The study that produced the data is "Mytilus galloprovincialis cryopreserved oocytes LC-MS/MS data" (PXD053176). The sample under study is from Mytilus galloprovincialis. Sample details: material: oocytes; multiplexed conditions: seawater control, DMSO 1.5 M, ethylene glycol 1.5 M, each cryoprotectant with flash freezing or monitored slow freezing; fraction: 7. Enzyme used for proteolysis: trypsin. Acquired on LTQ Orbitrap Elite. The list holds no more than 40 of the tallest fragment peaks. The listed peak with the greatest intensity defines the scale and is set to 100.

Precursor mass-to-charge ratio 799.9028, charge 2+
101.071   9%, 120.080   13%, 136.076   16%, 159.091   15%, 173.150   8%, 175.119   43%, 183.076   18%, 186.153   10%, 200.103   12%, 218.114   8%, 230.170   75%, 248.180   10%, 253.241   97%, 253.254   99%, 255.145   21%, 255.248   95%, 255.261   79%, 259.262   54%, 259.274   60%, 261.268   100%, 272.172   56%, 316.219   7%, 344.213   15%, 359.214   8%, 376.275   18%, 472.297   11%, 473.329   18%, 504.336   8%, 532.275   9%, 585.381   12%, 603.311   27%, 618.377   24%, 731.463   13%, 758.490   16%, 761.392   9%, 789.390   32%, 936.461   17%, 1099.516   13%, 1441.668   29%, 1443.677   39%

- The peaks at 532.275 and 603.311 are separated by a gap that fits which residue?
  It works out to 71.036, which fits alanine (A) (residue mass 71.037).

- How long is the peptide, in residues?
  Peptide length = 11 residues.

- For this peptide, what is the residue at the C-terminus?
  The residue is arginine (R).

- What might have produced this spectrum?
  (+229.16)-NMGAWFYVEPR (confidence 99%)

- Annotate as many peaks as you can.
  230.170	intact tag
272.172	y_2
175.119	y_1
789.390	b_5
603.311	b_4
255.145	y_2-NH3
936.461	b_6
136.076	imm(Y)
159.091	imm(W)
344.213	b_1
120.080	imm(F)
1099.516	b_7
532.275	b_3
761.392	a_5
316.219	a_1

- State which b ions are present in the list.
  b1, b3, b4, b5, b6 and b7.

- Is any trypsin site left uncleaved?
  No site was missed.